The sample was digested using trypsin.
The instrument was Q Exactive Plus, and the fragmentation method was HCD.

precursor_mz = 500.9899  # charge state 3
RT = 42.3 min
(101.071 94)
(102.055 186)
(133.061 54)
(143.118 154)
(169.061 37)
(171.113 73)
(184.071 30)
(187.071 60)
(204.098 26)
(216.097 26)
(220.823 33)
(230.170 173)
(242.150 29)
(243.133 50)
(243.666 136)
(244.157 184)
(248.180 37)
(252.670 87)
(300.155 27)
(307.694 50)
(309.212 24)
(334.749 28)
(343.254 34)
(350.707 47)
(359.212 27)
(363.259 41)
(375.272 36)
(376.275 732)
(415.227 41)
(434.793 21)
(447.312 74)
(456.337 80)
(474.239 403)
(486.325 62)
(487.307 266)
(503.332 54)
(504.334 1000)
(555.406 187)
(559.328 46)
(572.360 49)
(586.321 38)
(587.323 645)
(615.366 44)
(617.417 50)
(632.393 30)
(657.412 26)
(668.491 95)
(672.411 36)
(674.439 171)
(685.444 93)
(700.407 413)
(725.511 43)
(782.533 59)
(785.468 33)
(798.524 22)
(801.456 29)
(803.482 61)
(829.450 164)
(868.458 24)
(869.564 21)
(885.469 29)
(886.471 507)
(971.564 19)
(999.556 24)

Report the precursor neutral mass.
(m/z − 1.00728) × 3 = 1499.948 Da.

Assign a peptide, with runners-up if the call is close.
[TMT6plex]-LLVLGGSQGAK[TMT6plex] (confidence 0.99)

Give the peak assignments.
101.071 imm Q, 230.170 intact tag, 244.157 y3-NH3^2+, 252.670 y3^2+, 343.254 b1, 376.275 y1, 447.312 y2, 456.337 b2, 486.325 y3-H2O, 487.307 y3-NH3, 504.334 y3, 555.406 b3, 615.366 y4-NH3, 632.393 y4, 668.491 b4, 725.511 b5, 782.533 b6, 869.564 b7